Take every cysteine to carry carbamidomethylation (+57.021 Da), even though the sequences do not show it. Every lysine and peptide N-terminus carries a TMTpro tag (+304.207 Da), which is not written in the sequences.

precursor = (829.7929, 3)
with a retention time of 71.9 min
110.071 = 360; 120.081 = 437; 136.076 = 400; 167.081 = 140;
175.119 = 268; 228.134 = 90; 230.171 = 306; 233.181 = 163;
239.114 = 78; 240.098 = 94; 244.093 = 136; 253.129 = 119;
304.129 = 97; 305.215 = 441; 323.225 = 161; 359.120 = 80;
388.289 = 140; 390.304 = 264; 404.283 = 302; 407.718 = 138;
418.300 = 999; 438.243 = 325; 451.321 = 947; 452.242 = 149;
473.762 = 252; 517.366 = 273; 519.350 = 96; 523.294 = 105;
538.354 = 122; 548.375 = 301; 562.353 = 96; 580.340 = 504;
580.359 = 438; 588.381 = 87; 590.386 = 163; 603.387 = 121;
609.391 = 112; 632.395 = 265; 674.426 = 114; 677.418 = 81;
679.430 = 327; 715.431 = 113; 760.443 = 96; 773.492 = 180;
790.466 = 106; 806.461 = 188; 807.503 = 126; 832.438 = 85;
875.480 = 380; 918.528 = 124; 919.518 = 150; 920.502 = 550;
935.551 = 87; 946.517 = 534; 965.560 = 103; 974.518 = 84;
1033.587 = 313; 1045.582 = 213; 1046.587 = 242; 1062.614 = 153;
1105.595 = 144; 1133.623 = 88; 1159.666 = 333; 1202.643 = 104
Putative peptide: VLDQDAVSSFSVQQVEK
P(correct): 99%
Modified residues: only the fixed ones
Chemical formula: C97[13C]14H181N23[15N]4O36
Mass error: +2.2 ppm
Matched intensity: 37%
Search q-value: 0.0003
From protein: PH and SEC7 domain-containing protein 3 (PSD3, Q9NYI0)
Location: 155-171
Taxon: Homo sapiens
Measured neutral mass: 2486.357 Da
Stretches of unproven order: S8-V12
Annotation: 120.081: imm(F) | 305.215: whole tag | 359.120: int(DQD) | 404.283: b1 | 451.321: y1 | 517.366: b2 | 562.353: y2-H2O | 580.359: y2 | 632.395: b3 | 679.430: y3 | 760.443: b4 | 790.466: y4-NH3 | 875.480: b5 | 918.528: y5-NH3 | 935.551: y5 | 946.517: b6 | 1045.582: b7 | 1046.587: b7 M+1

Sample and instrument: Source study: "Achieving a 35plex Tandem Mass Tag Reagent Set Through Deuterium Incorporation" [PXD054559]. Taxonomy: Homo sapiens. Recorded for this sample: material: cells. Proteolysis: trypsin. The experiment used HCD for fragmentation.